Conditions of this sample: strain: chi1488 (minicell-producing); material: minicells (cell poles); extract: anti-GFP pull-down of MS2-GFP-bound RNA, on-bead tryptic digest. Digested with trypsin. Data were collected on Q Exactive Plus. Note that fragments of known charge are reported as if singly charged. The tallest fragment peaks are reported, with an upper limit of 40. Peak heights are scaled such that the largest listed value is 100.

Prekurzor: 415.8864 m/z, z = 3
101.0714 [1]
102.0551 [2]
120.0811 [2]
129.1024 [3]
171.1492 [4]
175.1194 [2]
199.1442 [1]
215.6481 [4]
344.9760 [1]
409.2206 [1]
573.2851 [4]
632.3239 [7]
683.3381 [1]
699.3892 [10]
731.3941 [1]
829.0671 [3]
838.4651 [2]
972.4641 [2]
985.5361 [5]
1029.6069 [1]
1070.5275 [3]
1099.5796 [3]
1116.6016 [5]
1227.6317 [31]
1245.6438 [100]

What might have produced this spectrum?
{"ENFRPGDRVR": "near certain, 99%"}

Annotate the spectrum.
1245.6438 [parent], 699.3892 [y6], 1116.6016 [y9], 985.5361 [y8-NH3], 215.6481 [y3 2+], 1099.5796 [y9-NH3], 175.1194 [y1], 838.4651 [y7-NH3], 972.4641 [b8], 102.0551 [a1], 120.0811 [immonium F]

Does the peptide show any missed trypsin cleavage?
Yes, 1; the enzyme did not cut after R8.